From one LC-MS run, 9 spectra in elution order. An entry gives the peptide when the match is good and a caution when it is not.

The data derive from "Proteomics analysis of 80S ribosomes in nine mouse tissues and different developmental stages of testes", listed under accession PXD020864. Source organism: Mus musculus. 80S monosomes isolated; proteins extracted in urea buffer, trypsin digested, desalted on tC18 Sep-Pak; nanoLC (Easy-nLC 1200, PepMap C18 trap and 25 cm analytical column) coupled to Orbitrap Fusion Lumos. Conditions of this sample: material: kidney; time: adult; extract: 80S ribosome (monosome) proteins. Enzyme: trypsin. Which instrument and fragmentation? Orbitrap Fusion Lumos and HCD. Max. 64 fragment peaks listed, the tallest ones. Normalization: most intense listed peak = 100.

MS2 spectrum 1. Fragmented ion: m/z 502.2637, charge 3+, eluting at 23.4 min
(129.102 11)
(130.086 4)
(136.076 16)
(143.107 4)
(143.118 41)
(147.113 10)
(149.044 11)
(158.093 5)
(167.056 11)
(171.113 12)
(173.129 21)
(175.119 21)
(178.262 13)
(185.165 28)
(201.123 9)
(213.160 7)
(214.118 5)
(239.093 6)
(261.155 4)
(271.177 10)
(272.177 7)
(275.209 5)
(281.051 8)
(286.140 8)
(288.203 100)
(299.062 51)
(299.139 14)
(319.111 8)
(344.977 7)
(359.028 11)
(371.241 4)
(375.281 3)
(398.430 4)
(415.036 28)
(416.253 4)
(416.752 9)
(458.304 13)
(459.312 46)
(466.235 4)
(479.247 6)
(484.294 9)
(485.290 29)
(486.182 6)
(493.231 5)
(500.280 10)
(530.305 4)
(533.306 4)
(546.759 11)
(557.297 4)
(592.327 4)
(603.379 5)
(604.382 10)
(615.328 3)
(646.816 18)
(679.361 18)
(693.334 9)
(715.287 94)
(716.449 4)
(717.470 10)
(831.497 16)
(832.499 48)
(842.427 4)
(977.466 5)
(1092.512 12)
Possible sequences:
  VITVDGNIC[Carbamidomethyl]SGKNK (90%)
Share of listed intensity explained: 13% | Bond coverage: 6 of 13 | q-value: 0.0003 | Precursor neutral mass: 1503.769 Da
Fragment annotation: 147.113 y(1); 261.155 y(2); 533.306 y(5); 693.334 y(6); 1092.512 y(10); 546.759 y(10)²⁺; 646.816 y(12)²⁺; 213.160 b(2); 129.102 y(1)-H2O; 130.086 y(1)-NH3; 371.241 y(3)-H2O; 185.165 a(2)
Probably mixed in: YYSIASSSK (2+, m/z 503.25): 479.247 y(5); 592.327 y(6); 679.361 y(7); 842.427 y(8)

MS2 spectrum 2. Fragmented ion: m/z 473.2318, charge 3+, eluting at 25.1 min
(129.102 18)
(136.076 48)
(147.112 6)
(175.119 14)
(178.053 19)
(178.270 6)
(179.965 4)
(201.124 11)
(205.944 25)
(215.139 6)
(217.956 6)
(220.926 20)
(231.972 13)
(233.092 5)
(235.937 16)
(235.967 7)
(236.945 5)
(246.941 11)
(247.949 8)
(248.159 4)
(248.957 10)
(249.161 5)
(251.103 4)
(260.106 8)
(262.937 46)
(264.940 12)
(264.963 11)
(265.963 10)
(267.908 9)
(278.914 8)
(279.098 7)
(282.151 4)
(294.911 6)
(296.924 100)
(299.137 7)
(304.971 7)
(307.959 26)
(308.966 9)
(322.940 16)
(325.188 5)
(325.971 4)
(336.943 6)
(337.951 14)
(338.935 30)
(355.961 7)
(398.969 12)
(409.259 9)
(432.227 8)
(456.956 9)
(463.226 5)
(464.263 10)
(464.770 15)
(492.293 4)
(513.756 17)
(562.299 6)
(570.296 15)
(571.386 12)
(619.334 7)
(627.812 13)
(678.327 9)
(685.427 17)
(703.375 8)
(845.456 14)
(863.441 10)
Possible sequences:
  YDLYGKDMKER (99%)
Share of listed intensity explained: 18% | Bond coverage: 7 of 10 | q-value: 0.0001 | Precursor neutral mass: 1416.674 Da
Fragment annotation: 175.119 y(1); 282.151 y(4)²⁺; 678.327 y(5); 863.441 y(7); 432.227 y(7)²⁺; 513.756 y(8)²⁺; 570.296 y(9)²⁺; 627.812 y(10)²⁺; 279.098 b(2); 251.103 a(2); 136.076 imm. Y

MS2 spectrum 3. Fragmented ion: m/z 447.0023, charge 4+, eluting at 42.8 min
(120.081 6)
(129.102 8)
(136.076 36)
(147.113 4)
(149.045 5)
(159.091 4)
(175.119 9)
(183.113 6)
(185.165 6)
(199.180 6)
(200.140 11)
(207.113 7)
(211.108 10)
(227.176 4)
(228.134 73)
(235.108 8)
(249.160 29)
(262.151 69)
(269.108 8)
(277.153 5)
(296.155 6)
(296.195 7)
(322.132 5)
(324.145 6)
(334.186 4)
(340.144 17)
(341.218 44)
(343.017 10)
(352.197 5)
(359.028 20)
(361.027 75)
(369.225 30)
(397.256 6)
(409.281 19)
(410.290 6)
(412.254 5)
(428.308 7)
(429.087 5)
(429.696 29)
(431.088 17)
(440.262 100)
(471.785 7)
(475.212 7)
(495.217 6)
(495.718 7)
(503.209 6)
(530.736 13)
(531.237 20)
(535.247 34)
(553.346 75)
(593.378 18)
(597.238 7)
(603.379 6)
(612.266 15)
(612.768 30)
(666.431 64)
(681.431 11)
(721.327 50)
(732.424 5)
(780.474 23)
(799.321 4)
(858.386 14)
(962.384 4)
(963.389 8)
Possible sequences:
  QWKIEGTPLETVQKK (60%)
Precursor neutral mass: 1783.980 Da
Fragment annotation: 147.113 y(1); 603.379 y(5); 732.424 y(6); 471.785 y(8)²⁺; 129.102 y(1)-H2O; 334.186 b(5)-H2O²⁺; 159.091 imm. W
Probably mixed in: INLIAPPR (2+, m/z 447.28): 175.119 y(1); 228.134 b(2); 341.218 b(3); 369.225 y(3); 440.262 y(4); 553.346 y(5); 666.431 y(6); 780.474 y(7)

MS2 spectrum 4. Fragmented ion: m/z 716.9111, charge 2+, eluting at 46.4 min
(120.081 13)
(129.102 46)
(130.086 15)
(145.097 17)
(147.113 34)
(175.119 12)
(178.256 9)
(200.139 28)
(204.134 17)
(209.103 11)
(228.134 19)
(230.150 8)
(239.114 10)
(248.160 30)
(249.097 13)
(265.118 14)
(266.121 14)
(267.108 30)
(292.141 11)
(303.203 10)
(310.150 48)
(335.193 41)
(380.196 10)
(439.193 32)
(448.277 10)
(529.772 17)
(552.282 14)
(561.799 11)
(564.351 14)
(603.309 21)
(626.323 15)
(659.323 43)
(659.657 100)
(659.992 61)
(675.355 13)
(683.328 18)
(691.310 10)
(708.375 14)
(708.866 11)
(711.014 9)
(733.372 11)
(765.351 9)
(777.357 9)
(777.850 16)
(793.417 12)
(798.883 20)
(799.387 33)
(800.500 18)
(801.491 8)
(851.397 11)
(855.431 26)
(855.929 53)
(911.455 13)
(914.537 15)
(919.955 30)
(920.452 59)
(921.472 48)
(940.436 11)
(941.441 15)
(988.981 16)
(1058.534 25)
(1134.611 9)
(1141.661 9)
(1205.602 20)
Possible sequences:
  KYNINPVSLTVGK (90%)
Share of listed intensity explained: 12% | Bond coverage: 6 of 12 | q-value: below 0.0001 | Precursor neutral mass: 1431.808 Da
Fragment annotation: 147.113 y(1); 204.134 y(2); 303.203 y(3); 800.500 y(8); 914.537 y(9); 1141.661 y(11); 129.102 y(1)-H2O; 130.086 y(1)-NH3
Probably mixed in: TAHEIMVDEERQNFLSTK (3+, m/z 716.68): 248.160 y(2); 310.150 b(3); 335.193 y(3); 439.193 b(4); 448.277 y(4); 552.282 b(5)

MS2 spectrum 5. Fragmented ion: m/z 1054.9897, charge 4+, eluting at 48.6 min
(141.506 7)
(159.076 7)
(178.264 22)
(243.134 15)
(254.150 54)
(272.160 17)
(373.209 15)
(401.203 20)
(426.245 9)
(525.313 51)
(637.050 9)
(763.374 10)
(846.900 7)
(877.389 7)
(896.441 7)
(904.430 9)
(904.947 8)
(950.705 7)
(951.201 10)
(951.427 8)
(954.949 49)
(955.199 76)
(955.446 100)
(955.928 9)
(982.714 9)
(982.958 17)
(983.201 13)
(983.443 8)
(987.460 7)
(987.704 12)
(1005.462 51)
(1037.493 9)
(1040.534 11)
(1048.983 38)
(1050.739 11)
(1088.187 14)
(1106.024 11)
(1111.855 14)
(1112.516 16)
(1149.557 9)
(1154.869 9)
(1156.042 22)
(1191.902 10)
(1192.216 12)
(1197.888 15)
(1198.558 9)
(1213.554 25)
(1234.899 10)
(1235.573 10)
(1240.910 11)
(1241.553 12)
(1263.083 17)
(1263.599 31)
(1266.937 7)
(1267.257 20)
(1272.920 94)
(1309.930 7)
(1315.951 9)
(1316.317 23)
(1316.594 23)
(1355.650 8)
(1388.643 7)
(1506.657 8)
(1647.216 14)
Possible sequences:
  ASLEPEQEAGHQTEGKVDTLSPEEEARGQAESEGDVPGPR (90%)
Share of listed intensity explained: 51% | Bond coverage: 15 of 39 | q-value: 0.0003 | Precursor neutral mass: 4215.930 Da
Fragment annotation: 426.245 y(4); 525.313 y(5); 763.374 y(15)²⁺; 1005.462 y(19)²⁺; 1048.983 y(20)²⁺; 1156.042 y(22)²⁺; 1213.554 y(23)²⁺; 1263.083 y(24)²⁺; 1355.650 y(26)²⁺; 1088.187 y(31)³⁺; 1111.855 y(32)³⁺; 1154.869 y(33)³⁺; 1272.920 y(36)³⁺; 159.076 b(2); 272.160 b(3); 401.203 b(4); 955.446 b(9); 846.900 b(16)²⁺; 254.150 b(3)-H2O; 373.209 a(4); 1050.739 prec-NH3⁴⁺; 243.134 internal LE

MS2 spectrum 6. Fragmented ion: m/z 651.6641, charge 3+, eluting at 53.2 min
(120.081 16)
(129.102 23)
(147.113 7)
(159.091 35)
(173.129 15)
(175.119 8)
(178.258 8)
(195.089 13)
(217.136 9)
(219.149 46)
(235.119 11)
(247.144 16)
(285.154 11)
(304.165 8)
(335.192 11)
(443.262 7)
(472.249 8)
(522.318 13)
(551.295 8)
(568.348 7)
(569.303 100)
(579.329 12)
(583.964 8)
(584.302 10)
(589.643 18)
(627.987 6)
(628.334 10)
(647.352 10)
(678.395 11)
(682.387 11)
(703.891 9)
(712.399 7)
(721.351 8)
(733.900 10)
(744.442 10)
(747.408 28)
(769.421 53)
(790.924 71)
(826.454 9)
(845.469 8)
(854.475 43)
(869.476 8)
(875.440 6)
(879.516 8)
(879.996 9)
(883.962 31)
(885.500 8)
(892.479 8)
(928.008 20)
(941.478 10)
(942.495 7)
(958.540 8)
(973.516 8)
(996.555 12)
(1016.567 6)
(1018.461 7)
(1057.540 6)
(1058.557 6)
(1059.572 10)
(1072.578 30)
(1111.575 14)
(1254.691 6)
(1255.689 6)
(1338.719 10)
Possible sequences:
  ADWSSLSRDEKVQLYR (99%)
Share of listed intensity explained: 26% | Bond coverage: 10 of 15 | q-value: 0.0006 | Precursor neutral mass: 1951.970 Da
Fragment annotation: 175.119 y(1); 579.329 y(4); 678.395 y(5); 647.352 y(10)²⁺; 703.891 y(11)²⁺; 747.408 y(12)²⁺; 790.924 y(13)²⁺; 883.962 y(14)²⁺; 589.643 y(14)³⁺; 941.478 y(15)²⁺; 627.987 y(15)³⁺; 1018.461 b(9); 159.091 imm. W
Probably mixed in: VFGALKGAVDGGLSIPHSTK (3+, m/z 652.03): 147.113 y(1); 247.144 b(2); 304.165 b(3); 335.192 y(3); 472.249 y(4); 569.303 y(5); 682.387 y(6); 744.442 b(8); 769.421 y(7); 958.540 b(10); 996.555 y(10); 1072.578 b(12); 1111.575 y(11)

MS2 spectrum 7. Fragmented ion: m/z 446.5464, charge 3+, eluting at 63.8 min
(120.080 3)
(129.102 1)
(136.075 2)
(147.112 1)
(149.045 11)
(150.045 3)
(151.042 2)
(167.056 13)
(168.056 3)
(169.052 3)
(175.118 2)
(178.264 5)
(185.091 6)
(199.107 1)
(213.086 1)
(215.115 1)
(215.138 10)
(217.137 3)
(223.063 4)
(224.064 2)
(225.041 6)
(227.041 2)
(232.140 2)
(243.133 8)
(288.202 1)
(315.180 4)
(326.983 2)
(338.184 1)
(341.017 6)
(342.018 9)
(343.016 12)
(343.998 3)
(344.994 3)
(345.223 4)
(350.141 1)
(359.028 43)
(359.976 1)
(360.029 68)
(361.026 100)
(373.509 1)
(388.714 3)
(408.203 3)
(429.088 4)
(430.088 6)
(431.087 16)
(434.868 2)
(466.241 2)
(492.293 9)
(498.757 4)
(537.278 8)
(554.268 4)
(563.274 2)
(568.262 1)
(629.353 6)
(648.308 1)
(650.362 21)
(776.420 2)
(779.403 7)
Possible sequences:
  DPEGYFHFIGR (90%)
Share of listed intensity explained: 12% | Bond coverage: 9 of 10 | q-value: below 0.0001 | Precursor neutral mass: 1336.617 Da
Fragment annotation: 175.118 y(1); 232.140 y(2); 345.223 y(3); 492.293 y(4); 629.353 y(5); 315.180 y(5)²⁺; 776.420 y(6); 388.714 y(6)²⁺; 498.757 y(8)²⁺; 563.274 y(9)²⁺; 408.203 y(10)³⁺; 213.086 b(2); 215.115 y(2)-NH3; 554.268 y(9)-H2O²⁺; 185.091 a(2); 120.080 imm. F; 136.075 imm. Y

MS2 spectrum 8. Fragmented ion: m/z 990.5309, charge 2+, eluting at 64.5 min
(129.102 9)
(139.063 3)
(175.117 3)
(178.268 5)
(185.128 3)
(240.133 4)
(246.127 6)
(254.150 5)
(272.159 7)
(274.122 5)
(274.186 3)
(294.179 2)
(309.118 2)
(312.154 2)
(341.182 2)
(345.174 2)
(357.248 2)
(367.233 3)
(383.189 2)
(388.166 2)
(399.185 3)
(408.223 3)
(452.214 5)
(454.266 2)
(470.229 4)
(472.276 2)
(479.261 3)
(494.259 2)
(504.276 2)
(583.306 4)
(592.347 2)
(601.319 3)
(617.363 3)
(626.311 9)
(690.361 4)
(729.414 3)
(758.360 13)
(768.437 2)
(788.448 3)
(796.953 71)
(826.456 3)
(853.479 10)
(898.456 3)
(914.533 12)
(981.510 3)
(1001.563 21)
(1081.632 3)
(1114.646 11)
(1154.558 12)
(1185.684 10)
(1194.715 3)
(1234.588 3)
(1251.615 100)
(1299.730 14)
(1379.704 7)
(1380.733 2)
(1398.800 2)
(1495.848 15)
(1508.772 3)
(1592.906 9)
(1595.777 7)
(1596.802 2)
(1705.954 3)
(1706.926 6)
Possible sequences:
  LC[Carbamidomethyl]NPPVNAISPTVITEVR (99%)
Share of listed intensity explained: 47% | Bond coverage: 13 of 17 | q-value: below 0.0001 | Precursor neutral mass: 1979.047 Da
Fragment annotation: 175.117 y(1); 274.186 y(2); 504.276 y(4); 617.363 y(5); 914.533 y(8); 1001.563 y(9); 1114.646 y(10); 1185.684 y(11); 1299.730 y(12); 1398.800 y(13); 1495.848 y(14); 1592.906 y(15); 796.953 y(15)²⁺; 1706.926 y(16); 274.122 b(2); 388.166 b(3); 788.448 y(15)-NH3²⁺; 246.127 a(2); 185.128 internal AI; 254.150 internal AIS-H2O; 272.159 internal AIS; 294.179 internal PPV; 408.223 internal NPPV; 479.261 internal PPVNA; 592.347 internal PPVNAI

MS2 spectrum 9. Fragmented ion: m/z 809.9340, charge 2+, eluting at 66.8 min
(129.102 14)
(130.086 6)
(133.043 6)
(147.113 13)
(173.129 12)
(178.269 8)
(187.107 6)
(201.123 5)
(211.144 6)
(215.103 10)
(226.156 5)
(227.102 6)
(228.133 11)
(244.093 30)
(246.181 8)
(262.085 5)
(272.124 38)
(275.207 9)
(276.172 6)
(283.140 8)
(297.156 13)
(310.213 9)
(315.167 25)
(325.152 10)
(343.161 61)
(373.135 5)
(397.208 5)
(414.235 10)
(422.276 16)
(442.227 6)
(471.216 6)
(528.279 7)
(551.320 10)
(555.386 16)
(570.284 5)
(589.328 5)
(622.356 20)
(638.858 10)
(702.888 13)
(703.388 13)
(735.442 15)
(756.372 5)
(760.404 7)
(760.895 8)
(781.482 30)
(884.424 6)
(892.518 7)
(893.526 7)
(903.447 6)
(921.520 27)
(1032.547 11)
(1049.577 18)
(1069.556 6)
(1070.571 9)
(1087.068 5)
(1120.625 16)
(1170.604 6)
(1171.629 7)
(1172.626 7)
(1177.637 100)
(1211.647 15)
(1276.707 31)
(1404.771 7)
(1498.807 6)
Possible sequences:
  ENVVQSVTSVAEKTK (90%)
Share of listed intensity explained: 42% | Bond coverage: 5 of 14 | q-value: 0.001 | Precursor neutral mass: 1617.853 Da
Fragment annotation: 147.113 y(1); 1049.577 y(10); 1177.637 y(11); 589.328 y(11)²⁺; 1276.707 y(12); 638.858 y(12)²⁺; 244.093 b(2); 343.161 b(3); 442.227 b(4); 570.284 b(5); 129.102 y(1)-H2O; 130.086 y(1)-NH3; 1032.547 y(10)-NH3; 325.152 b(3)-H2O; 315.167 a(3); 414.235 a(4)